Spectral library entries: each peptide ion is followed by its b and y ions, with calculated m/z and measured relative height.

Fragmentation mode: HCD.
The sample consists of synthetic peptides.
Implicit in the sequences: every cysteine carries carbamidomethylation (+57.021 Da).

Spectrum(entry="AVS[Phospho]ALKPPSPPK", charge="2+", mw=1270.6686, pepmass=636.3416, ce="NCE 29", MZ=np.array([147.11, 171.11, 244.17, 338.11, 341.22, 409.15, 522.23, 551.29, 622.36, 750.45, 863.53, 931.46, 934.57, 1101.57]), ab=np.array([18, 12, 25, 6, 61, 12, 13, 15, 100, 47, 25, 6, 8, 12]), assignment=["y1", "b2", "y2", "b3", "y3", "b4", "b5", "y10²⁺", "y6", "y7", "y8", "b9", "y9", "y10"])

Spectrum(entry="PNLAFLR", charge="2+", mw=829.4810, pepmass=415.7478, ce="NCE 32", MZ=np.array([175.12, 212.10, 288.20, 325.19, 435.27, 506.31, 619.39, 733.44]), ab=np.array([25, 52, 9, 9, 33, 53, 56, 100]), assignment=["y1", "b2", "y2", "b3", "y3", "y4", "y5", "y6"])

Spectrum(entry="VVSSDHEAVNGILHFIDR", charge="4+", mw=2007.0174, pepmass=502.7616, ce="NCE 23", MZ=np.array([199.14, 344.18, 507.60, 542.80, 550.30, 574.96, 603.97, 627.85, 636.99, 687.36, 692.37, 800.44]), ab=np.array([9, 2, 1, 1, 2, 2, 100, 2, 19, 2, 1, 2]), assignment=["b2", "y5²⁺", "y13³⁺", "y9²⁺", "y4", "y15³⁺", "y16³⁺", "y11²⁺", "y17³⁺", "y5", "y12²⁺", "y6"])

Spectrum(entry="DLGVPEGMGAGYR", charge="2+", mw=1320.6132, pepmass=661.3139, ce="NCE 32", MZ=np.array([175.12, 229.12, 286.14, 385.21, 469.21, 523.26, 654.30, 711.32, 840.37, 937.42, 1093.51]), ab=np.array([2, 19, 50, 4, 18, 4, 1, 13, 6, 100, 4]), assignment=["y1", "b2", "b3", "b4", "y9²⁺", "y5", "y6", "y7", "y8", "y9", "y11"])

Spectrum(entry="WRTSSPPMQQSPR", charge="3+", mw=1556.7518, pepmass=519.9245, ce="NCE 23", MZ=np.array([175.12, 244.13, 272.17, 308.16, 309.65, 343.19, 358.18, 359.20, 406.71, 422.21, 444.24, 470.74, 472.23, 487.26, 514.25, 531.27, 536.26, 600.28, 615.32, 618.30, 643.80, 715.35, 746.36, 843.41, 943.45, 1071.50]), ab=np.array([2, 3, 9, 11, 2, 5, 79, 30, 86, 9, 11, 100, 27, 70, 40, 3, 34, 31, 84, 89, 5, 5, 34, 45, 20, 2]), assignment=["y1", "y4²⁺", "y2", "y5²⁺", "b5²⁺", "b2", "b6²⁺", "y3", "b7²⁺", "y7²⁺", "b3", "y8²⁺", "b8²⁺", "y4", "y9²⁺", "b4", "b9²⁺", "b10²⁺", "y5", "b5", "b11²⁺", "b6", "y6", "y7", "b8", "b9"])

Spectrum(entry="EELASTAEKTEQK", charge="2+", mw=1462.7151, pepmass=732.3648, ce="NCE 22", MZ=np.array([147.11, 259.09, 275.17, 372.18, 443.21, 505.26, 511.26, 530.25, 546.78, 603.32, 631.29, 633.36, 667.84, 762.40, 831.37, 833.44, 934.48, 1021.52, 1092.55, 1189.56, 1205.64, 1317.62]), ab=np.array([25, 44, 54, 42, 31, 22, 8, 9, 28, 100, 8, 30, 23, 34, 10, 41, 34, 81, 37, 55, 9, 21]), assignment=["y1", "b2", "y2", "b3", "b4", "y4", "y9²⁺", "b5", "y10²⁺", "y11²⁺", "b6", "y5", "y12²⁺", "y6", "b8", "y7", "y8", "y9", "y10", "b11", "y11", "b12"])

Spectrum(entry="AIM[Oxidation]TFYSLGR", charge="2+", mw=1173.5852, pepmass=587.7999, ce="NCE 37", MZ=np.array([175.12, 185.13, 232.14, 332.16, 345.22, 432.26, 433.21, 595.32, 742.39, 843.44, 990.47]), ab=np.array([16, 38, 13, 19, 10, 50, 2, 93, 73, 100, 16]), assignment=["y1", "b2", "y2", "b3", "y3", "y4", "b4", "y5", "y6", "y7", "y8"])

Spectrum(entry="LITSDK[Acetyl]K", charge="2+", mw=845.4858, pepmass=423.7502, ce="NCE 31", MZ=np.array([147.11, 227.18, 317.22, 432.25, 519.28, 620.33, 733.41]), ab=np.array([12, 15, 46, 12, 18, 100, 13]), assignment=["y1", "b2", "y2", "y3", "y4", "y5", "y6"])

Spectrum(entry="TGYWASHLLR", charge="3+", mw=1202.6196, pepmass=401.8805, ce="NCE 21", MZ=np.array([159.08, 175.12, 269.68, 288.20, 313.19, 348.71, 441.75, 508.22, 523.28, 538.35, 551.79, 625.38, 696.42, 882.49]), ab=np.array([22, 4, 5, 5, 7, 23, 84, 3, 74, 7, 100, 18, 31, 7]), assignment=["b2", "y1", "y4²⁺", "y2", "y5²⁺", "y6²⁺", "y7²⁺", "b4", "y8²⁺", "y4", "y9²⁺", "y5", "y6", "y7"])

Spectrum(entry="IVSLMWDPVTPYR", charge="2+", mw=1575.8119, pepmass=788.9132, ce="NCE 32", MZ=np.array([175.12, 213.16, 300.19, 366.71, 413.28, 435.24, 536.28, 544.32, 635.35, 730.40, 732.40, 845.42, 847.43, 1033.51, 1164.55, 1277.63, 1364.67, 1463.74]), ab=np.array([6, 18, 18, 1, 4, 15, 6, 3, 2, 1, 100, 1, 19, 32, 20, 4, 19, 1]), assignment=["y1", "b2", "b3", "y6²⁺", "b4", "y3", "y4", "b5", "y5", "b6", "y6", "b7", "y7", "y8", "y9", "y10", "y11", "y12"])